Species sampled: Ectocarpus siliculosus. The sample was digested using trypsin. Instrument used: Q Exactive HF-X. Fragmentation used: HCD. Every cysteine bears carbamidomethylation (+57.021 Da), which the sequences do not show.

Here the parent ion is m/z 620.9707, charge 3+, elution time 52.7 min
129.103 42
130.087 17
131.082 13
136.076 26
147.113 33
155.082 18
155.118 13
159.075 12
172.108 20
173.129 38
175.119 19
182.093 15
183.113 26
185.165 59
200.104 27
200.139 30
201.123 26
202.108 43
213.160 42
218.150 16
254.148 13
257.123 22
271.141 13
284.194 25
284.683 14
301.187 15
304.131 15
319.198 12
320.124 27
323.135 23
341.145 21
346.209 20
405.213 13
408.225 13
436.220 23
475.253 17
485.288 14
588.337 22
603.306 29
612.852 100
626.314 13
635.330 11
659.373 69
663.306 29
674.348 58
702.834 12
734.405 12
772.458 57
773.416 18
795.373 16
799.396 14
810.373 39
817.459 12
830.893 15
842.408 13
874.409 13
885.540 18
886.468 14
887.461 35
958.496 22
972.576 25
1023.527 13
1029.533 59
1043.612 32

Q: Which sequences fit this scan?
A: LSAGQAM(ox)YHFLSGYTAK 0.99

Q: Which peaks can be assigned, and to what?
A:
129.103: y1-H2O
173.129: a2
147.113: y1
200.139: y2-H2O
136.076: imm. Y
201.123: b2
183.113: b2-H2O
130.087: y1-NH3
795.373: y14^2+
218.150: y2
301.187: y3-H2O
830.893: y15^2+
886.468: y8
626.314: y6
1023.527: y9
874.409: y16^2+
842.408: y16-CH4SO^2+
254.148: b3-H2O
702.834: y12^2+
319.198: y3
Likely also present: QAASLIALEAQK (2+), giving b2 200.104, b3 271.141, y3 346.209, y4 475.253, y5 588.337, y6 659.373, y7 772.458, y8 885.540, y9 972.576, y10 1043.612